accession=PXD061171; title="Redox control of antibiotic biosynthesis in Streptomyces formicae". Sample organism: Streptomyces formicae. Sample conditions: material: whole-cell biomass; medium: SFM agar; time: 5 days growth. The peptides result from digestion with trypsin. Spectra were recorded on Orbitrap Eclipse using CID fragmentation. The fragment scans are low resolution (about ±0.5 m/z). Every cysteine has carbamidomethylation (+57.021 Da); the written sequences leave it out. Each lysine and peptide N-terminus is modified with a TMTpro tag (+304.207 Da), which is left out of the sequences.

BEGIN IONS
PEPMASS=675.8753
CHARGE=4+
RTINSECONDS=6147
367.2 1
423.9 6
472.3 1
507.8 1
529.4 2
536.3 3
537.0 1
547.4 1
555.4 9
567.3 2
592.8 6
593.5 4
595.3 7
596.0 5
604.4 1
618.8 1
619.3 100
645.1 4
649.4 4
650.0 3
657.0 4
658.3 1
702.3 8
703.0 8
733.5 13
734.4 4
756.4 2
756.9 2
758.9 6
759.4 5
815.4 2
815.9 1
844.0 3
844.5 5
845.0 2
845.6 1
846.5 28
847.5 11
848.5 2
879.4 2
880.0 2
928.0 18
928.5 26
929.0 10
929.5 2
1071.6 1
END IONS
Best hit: LWEIPAGLLDVPGENPLHAAQR (fairly confident)
Molecular formula: C117[13C]7H195N31[15N]2O34
Mass error: +0.0 ppm
Intensity explained: 65%
Cleavages seen: 7 of 21
Taxon: Streptomyces formicae
Order not fixed by the main ion series: L1-E3, P5-A6, G7-L8, P12-R22
Explained peaks:
mz,ion
619.3,y18^3+
846.5,b4
928.5,y18^2+
733.5,b3
847.5,b4 M+1
702.3,y13^2+
595.3,y11^2+
758.9,y14^2+
734.4,b3 M+1
645.1,y12^2+
657.0,y19^3+
844.0,y16^2+